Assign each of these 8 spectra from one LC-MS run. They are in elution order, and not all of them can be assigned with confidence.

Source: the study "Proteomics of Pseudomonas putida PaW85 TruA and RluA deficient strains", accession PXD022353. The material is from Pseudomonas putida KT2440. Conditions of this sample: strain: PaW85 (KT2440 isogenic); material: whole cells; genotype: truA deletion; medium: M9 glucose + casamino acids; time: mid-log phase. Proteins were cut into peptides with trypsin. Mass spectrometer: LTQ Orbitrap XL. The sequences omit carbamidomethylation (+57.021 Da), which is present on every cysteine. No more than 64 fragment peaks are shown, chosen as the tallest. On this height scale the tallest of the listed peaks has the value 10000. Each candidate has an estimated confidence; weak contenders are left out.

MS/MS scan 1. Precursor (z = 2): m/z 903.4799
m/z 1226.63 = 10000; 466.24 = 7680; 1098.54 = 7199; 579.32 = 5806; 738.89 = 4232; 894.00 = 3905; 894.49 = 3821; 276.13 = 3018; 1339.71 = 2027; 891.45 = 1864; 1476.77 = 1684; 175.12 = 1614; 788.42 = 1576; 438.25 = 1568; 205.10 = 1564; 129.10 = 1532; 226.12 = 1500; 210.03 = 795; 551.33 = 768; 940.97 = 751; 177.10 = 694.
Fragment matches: y1 (175.12) | internal FG-CO (177.10) | internal FG (205.10) | internal AFG (276.13) | a5 (438.25) | b5 (466.24) | a6 (551.33) | b6 (579.32) | y12^2 (738.89) | y13^2 (788.42) | y9 (1098.54) | y10 (1226.63) | y11 (1339.71) | y12 (1476.77)
Possible peptides: {"GATVHIKGEYAFGWLR selected as M+1": "90%"}

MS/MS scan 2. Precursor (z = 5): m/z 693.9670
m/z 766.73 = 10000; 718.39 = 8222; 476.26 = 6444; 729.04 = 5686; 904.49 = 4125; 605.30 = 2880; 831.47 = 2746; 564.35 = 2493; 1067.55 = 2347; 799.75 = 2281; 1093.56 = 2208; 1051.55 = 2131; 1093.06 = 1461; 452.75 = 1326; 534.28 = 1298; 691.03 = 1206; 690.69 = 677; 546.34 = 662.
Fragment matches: b8^2 (452.75) | b9^2 (534.28) | b5-H2O (546.34) | b5 (564.35) | y19^3 (690.69) | y19^3 isotope (691.03) | y20^3 (729.04) | y21^3 (766.73) | y22^3 (799.75) | b8 (904.49) | b9 (1067.55) | y20^2 (1093.06) | y20^2 isotope (1093.56)
Possible peptides: {"VLHTLPQDYVIDNQEGVREPLGMSGVRLEAK selected as M+2": "60%"}

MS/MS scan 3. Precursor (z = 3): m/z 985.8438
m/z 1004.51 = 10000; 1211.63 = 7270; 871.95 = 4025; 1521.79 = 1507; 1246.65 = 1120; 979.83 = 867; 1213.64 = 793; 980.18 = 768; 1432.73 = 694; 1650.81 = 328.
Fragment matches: y15^2 (871.95) | y9 (1004.51) | b10 (1211.63) | y11 (1246.65) | y12 (1432.73) | b13 (1521.79)
Possible peptides: {"LIEVNRELEDPNVWNKPEYAQALGR selected as M+2": "60%"}

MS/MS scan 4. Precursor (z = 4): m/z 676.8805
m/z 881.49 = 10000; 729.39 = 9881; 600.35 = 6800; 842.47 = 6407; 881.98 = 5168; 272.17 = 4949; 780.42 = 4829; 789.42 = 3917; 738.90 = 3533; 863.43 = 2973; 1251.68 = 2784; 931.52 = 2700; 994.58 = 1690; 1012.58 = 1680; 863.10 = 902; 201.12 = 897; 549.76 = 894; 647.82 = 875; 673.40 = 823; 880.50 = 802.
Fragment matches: y2 (272.17) | y5 (600.35) | y6 (729.39) | b14^2 (738.90) | b15-H2O^2 (780.42) | b15^2 (789.42) | y7 (842.47) | b17^2 (881.49) | y9 (1012.58) | b12 (1251.68)
Possible peptides: {"KQGSAVLIGHPYPQTLAVLESQIPR selected as M+2": "90%"}

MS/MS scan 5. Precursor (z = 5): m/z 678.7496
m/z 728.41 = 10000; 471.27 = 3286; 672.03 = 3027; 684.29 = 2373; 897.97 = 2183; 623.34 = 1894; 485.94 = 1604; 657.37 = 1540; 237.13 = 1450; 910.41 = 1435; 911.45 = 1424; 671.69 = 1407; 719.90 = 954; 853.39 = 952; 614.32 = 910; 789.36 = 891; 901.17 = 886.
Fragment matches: y13^3 (485.94) | y11^2 (623.34) | b12^2 (684.29) | y13-NH3^2 (719.90) | y13^2 (728.41) | b14^2 (789.36) | b15^2 (853.39) | b16^2 (910.41)
Possible peptides: {"SWVEHANGHSDFPLQNLPLGIFSRPGEARR selected as M+2": "60%"}

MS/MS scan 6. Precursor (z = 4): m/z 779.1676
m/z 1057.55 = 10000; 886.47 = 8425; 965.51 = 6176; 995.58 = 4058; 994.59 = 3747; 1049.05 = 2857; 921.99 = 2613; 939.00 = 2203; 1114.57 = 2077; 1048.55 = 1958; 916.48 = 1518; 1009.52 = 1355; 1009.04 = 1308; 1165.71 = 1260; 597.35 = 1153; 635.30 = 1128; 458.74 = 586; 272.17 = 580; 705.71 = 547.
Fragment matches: y8^2 (458.74) | y5 (635.30) | y16^2 (886.47) | y8 (916.48) | y17^2 (921.99) | y18^2 (965.51) | y19^2 (1009.04) | y20-H2O^2 (1048.55) | y20-NH3^2 (1049.05) | y20^2 (1057.55) | y21^2 (1114.57)
Possible peptides: {"AILTSDLGLNPSSAGTTIRVPMPALTEETR selected as M+2": "90%"}

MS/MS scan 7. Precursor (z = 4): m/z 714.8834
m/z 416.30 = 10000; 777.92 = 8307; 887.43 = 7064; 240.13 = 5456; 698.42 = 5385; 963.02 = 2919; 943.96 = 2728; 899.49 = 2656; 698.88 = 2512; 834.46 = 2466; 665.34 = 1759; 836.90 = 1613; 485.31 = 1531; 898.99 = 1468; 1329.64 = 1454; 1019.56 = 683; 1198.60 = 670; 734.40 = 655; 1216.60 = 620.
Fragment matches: y12^2 (698.88) | y13^2 (734.40) | y14^2 (777.92) | y15^2 (834.46) | y16^2 (898.99) | y16^2 isotope (899.49) | y17^2 (963.02) | y18^2 (1019.56) | b22-H2O^2 (1198.60)
Possible peptides: {"AISDGFNLLQELSAVNRENQLTPIGR selected as M+1": "45%", "AISDGFNLLQELSAVNRENQLTPLGR selected as M+1": "45%"}
Leucine and isoleucine cannot be told apart here.

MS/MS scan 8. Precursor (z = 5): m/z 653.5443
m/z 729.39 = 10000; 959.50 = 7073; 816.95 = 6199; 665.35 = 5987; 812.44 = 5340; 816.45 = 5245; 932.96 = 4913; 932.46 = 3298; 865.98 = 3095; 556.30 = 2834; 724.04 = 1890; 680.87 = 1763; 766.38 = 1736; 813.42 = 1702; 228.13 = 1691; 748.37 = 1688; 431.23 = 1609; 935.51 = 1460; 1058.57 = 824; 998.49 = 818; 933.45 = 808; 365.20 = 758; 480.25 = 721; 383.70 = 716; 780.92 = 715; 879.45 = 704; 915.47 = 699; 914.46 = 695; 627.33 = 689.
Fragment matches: b2 (228.13) | y8^2 (480.25) | y6 (665.35) | y7 (812.44) | y8 (959.50) | y9 (1058.57)
Possible peptides: {"NIPEANLNNILDRVGAVDGDIVFFGADKFK selected as M+2": "55%"}